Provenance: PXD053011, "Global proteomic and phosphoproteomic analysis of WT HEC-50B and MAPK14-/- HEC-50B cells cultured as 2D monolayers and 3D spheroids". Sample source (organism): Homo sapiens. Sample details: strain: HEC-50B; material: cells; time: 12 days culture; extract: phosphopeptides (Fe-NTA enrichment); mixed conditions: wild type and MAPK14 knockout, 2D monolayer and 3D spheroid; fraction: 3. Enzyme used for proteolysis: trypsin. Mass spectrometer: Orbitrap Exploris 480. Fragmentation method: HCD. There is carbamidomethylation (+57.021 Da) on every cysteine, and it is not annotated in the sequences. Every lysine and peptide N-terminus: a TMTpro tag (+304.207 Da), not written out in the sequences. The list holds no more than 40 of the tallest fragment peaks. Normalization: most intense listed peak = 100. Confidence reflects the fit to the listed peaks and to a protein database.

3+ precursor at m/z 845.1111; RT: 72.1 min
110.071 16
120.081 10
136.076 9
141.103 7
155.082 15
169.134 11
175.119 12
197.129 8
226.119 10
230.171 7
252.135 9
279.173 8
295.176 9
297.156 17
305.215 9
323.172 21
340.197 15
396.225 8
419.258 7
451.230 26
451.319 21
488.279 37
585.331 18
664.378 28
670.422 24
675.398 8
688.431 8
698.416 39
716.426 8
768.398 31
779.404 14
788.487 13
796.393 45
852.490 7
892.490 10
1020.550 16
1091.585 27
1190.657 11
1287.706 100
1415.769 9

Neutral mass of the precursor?
That works out to 2532.311 Da: (m/z − 1.00728) × 3.

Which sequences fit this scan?
GGS(+79.97)PLPGPAQPVAQLDLQTFR [near certain, 99%]

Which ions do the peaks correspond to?
175.12: y1, 664.38: y5, 779.40: y6, 892.49: y7, 1020.55: y8, 1091.59: y9, 1190.66: y10, 1287.71: y11, 1415.77: y12, 419.26: b2, 796.39: b5, 488.28: b3-H3PO4, 585.33: b4-H3PO4, 698.42: b5-H3PO4, 852.49: b7-H3PO4, 768.40: a5, 155.08: int. PG, 169.13: int. PV-CO, 197.13: int. PV, 226.12: int. QP, 252.14: int. PGP, 297.16: int. PAQ, 323.17: int. PGPA, 396.23: int. AQPV, 451.23: int. PGPAQ, 120.08: imm(F), 305.22: cleaved tag